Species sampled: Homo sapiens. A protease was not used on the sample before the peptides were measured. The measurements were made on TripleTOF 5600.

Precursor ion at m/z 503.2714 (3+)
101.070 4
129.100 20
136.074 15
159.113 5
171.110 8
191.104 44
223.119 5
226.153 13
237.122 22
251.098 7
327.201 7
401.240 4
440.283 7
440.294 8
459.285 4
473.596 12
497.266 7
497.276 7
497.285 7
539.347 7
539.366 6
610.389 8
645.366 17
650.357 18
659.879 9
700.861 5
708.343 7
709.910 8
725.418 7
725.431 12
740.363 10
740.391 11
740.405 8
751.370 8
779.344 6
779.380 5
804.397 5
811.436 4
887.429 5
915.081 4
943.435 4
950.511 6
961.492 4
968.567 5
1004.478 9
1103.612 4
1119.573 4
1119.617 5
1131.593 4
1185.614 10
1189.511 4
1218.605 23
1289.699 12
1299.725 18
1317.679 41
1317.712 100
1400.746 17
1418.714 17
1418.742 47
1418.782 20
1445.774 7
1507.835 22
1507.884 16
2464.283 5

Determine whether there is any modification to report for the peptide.
No modifications to list.

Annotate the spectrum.
  136.074 imm Y
  171.110 a2
  191.104 y2
  226.153 internal PK
  251.098 internal YS
  327.201 b3
  440.283 b4
  497.266 precursor-H2O³⁺
  539.347 b5
  610.389 b6
  650.357 b12-H2O²⁺
  700.861 b13-H2O²⁺
  725.418 b7
  950.511 b9-H2O
  1103.612 a10
  1131.593 b10
  1218.605 b11
  1289.699 a12
  1299.725 b12-H2O
  1317.712 b12
  1400.746 b13-H2O
  1418.742 b13

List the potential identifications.
TPKIVADKDYSVTA
Chance of being right: 99%

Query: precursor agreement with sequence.
Theoretical m/z 503.2716; mass error -0.4 ppm.